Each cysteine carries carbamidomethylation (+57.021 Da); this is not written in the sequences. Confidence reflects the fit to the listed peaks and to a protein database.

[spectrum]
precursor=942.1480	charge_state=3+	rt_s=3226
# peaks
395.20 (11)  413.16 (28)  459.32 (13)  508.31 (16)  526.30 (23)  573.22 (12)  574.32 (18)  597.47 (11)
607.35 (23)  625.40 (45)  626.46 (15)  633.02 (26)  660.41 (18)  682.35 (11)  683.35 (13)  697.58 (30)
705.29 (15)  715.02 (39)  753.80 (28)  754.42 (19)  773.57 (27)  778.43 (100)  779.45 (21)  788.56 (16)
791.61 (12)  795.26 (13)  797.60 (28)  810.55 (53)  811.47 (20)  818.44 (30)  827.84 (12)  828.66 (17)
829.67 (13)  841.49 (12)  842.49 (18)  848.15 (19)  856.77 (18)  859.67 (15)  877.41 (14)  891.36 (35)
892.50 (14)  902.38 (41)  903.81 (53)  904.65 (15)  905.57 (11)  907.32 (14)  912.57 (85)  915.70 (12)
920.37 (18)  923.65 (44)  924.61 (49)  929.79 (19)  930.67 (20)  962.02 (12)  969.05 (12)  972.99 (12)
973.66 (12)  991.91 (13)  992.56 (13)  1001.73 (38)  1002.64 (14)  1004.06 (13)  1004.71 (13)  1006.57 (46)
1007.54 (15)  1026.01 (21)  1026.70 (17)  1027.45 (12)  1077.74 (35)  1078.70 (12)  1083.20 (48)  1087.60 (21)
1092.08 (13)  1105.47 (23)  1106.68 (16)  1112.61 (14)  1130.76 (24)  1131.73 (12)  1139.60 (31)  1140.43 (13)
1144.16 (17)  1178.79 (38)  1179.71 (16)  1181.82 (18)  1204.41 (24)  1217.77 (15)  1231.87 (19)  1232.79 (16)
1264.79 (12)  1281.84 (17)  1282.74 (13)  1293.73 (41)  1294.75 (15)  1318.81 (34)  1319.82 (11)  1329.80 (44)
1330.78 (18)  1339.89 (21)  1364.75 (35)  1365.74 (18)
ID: DPIHRQAPSFDQ[Deamidated]LSTEVEILETGIK
Assignment confidence: 0.95
Mass error: -2.4 ppm | Matched intensity: 25% | Cleavages seen: 14 of 24 | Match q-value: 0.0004 | Protein's organism: Bacillus subtilis
Peak assignments:
ion	m/z
b19^2+	1083.20
y8	902.38
y9	1001.73
y12	1318.81
b20^2+	1139.60
b12^2+	697.58
b7	818.44
b14^2+	797.60
y7	773.57
b11^2+	633.02
y10	1130.76
b21^2+	1204.41
b24^2+	1339.89
y11	1231.87
b15^2+	848.15
y21^2+	1181.82
y6	660.41
b18^2+	1026.70
y11 iso1	1232.79
y18^2+	1004.06
b17^2+	962.02
b11	1264.79
y10 iso1	1131.73
y12 iso1	1319.82

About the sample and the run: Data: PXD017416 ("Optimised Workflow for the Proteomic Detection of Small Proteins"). Biological source: Bacillus subtilis subsp. subtilis str. 168. It compares small protein enrichment on small-pore solid phase material, alternative proteases to trypsin (Lys-C, Arg-C, chymotrypsin) and a proteogenomic search database, and applies the protocol to cells grown under 14 conditions. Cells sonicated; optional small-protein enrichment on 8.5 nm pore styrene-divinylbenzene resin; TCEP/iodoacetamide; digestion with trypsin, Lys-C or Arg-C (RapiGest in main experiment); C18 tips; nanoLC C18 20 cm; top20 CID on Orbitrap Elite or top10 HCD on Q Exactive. The sample was digested using trypsin. The fragments were produced by CID. Low-resolution MS/MS; allow 0.5 m/z on fragment masses.